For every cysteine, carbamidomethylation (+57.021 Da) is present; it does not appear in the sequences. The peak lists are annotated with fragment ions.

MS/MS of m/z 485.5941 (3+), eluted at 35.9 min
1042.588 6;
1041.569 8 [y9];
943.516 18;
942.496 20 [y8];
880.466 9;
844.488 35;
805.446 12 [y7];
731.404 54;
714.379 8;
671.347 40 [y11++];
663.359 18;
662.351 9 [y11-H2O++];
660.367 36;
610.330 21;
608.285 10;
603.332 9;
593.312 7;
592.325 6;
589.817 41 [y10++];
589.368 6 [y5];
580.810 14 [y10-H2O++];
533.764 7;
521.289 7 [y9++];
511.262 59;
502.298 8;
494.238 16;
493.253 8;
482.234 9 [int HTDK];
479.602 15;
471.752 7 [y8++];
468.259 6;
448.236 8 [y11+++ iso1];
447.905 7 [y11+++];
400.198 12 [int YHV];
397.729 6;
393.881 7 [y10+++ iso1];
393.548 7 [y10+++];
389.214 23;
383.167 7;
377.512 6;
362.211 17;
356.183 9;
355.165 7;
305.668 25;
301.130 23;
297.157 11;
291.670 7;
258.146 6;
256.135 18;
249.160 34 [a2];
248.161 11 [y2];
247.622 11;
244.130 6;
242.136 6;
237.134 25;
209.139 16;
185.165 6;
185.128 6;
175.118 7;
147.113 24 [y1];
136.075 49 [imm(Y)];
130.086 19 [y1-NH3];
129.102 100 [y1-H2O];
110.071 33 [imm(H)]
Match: IYHVHTDKNVTK
Probability correct: 99%
Could also be: nothing close
PTMs: none; Mass error: -5.0 ppm; Cleavages seen: 8 of 11; Measured neutral mass: 1453.760 Da; Order taken from the database: T6-D7, K8-V10

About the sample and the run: The proteins underwent trypsin digestion. Instrument and fragmentation method: Orbitrap Exploris 480, HCD.